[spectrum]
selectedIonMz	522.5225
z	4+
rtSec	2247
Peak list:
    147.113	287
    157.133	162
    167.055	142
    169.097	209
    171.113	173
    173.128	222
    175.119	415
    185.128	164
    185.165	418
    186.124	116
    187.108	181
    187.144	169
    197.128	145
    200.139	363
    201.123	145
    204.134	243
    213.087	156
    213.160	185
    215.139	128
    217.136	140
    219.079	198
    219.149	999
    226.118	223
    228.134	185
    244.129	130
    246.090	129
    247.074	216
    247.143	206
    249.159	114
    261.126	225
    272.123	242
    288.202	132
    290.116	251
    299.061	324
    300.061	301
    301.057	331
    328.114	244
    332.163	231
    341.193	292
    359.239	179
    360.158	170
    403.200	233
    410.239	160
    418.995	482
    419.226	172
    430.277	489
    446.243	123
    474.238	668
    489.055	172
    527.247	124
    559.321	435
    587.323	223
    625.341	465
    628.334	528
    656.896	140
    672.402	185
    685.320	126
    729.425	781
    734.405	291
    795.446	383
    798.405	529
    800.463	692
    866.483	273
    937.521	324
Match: AAM(ox)LAIMNPDDKAGLEAALR - secure, 99%
Theoretical neutral mass: 2086.0551 Da
Error: +2.8 ppm
Intensity explained: 42%
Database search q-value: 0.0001
Precursor neutral mass: 2086.061 Da
Order not fixed by the main ion series: A1-M3, M7-N8, P9-K12
Ions assigned: [(729.43, "y7"), (800.46, "y8"), (474.24, "b5"), (798.41, "y15-H2O 2+"), (628.33, "y12 2+"), (430.28, "y4"), (559.32, "y5"), (175.12, "y1"), (290.12, "b3"), (328.11, "int(PDD)"), (272.12, "int(EAA)"), (403.20, "b4"), (332.16, "int(AM(ox)L)"), (226.12, "b3-CH4SO"), (587.32, "b6"), (672.40, "y6"), (359.24, "y3"), (419.23, "y12 3+"), (410.24, "b5-CH4SO"), (288.20, "y2"), (527.25, "int(PDDKA)"), (446.24, "a5")]

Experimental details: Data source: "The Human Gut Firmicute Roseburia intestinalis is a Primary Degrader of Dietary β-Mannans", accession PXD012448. The sample is from Roseburia intestinalis L1-82. Conditions of this sample: strain: L1-82; genome: PRJNA30005; medium: YCFA with 0.5% glucose; time: mid-exponential phase. Proteins were cut into peptides with trypsin. The measurements used Q Exactive as the mass spectrometer and HCD for fragmentation.